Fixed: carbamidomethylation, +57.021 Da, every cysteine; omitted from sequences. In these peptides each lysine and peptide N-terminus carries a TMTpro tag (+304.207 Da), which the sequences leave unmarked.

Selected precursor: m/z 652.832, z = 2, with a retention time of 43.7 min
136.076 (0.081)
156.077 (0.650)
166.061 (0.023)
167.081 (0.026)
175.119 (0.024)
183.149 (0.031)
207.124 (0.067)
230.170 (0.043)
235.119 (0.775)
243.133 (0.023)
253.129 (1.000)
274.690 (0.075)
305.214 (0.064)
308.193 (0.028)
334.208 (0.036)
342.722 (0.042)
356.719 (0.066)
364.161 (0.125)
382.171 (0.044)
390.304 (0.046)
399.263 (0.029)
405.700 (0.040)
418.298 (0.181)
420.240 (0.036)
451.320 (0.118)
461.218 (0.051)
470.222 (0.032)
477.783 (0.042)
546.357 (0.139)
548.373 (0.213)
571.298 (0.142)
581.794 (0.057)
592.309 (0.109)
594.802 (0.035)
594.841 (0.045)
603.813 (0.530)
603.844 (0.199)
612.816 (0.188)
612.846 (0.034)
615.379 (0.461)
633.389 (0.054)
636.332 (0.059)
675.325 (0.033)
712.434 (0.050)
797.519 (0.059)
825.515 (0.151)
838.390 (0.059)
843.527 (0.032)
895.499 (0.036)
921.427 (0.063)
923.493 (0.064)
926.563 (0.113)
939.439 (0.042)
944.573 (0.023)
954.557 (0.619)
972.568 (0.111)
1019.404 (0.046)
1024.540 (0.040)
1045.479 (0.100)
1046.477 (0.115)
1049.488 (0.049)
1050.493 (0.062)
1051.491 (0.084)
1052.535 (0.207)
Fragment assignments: y1+ (156.077), y2-H2O+ (235.119), internal LE (243.133), y2+ (253.129), whole tag (305.214), y3-H2O+ (364.161), y3+ (382.171), a1+ (390.304), b1+ (418.298), b2+ (546.357), y5+ (592.309), parent-H3PO4++ (603.844), b3-H3PO4+ (615.379), b4-H3PO4+ (712.434), b5-H3PO4+ (825.515), a5+ (895.499), b5+ (923.493), b6-H3PO4+ (954.557), a6+ (1024.540), b6+ (1052.535)
Candidates:
1. LQS[Phospho]PLEPH | high
Formula: C49[13C]7H91N12[15N]2O19P
Theoretical neutral mass: 1303.6498 Da
Explained intensity: 61%
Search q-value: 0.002
From protein: Ral guanine nucleotide dissociation stimulator-like 2 (RGL2, O15211)
Position in protein: 407-414
Cleavage: one end was not made by the enzyme
Stretches of unproven order: P4-L5

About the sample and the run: Sample species: Homo sapiens. Experimental condition: run type: fraction series; extract: Fe-NTA phosphopeptide enrichment; fraction: 11. Peptides were generated by digestion with trypsin. Measured on Orbitrap Ascend (HCD).